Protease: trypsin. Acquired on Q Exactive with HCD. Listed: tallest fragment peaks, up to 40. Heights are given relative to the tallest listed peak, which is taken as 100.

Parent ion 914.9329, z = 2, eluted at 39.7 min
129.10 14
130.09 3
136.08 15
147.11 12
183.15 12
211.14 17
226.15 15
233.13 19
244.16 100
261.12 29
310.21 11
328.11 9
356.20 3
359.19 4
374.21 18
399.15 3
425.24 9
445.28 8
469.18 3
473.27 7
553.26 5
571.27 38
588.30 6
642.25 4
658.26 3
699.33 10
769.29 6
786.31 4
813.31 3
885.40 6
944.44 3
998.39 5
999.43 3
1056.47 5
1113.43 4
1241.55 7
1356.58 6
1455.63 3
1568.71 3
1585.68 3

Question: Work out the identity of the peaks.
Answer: 147.11 is y1; 244.16 is y2; 359.19 is y3; 571.27 is y5; 699.33 is y7; 885.40 is y8; 1056.47 is y10; 1241.55 is y12; 1356.58 is y13; 1455.63 is y14; 1568.71 is y15; 261.12 is b2; 374.21 is b3; 473.27 is b4; 588.30 is b5; 944.44 is b9; 1585.68 is b15; 129.10 is y1-H2O; 130.09 is y1-NH3; 226.15 is y2-H2O; 553.26 is y5-H2O; 356.20 is b3-H2O; 233.13 is a2; 445.28 is a4; 183.15 is int(PL-CO); 211.14 is int(PL); 310.21 is int(PLV); 328.11 is int(PDD); 399.15 is int(APDD); 425.24 is int(PLVD); 136.08 is immonium Y

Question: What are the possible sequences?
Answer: YPLVDGQGNWGAPDDPK (0.99)

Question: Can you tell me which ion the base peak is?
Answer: The peak at m/z 244.16 is the ion y2, which here means the last 2 residues (PK), charge 1+.

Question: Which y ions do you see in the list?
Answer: y1, y2, y3, y5, y7, y8, y10, y12, y13, y14 and y15.

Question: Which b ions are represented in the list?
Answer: b2, b3, b4, b5, b9 and b15.

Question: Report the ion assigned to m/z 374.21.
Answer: That's b3 at m/z 374.21, in other words the first 3 residues (YPL), charge 1+.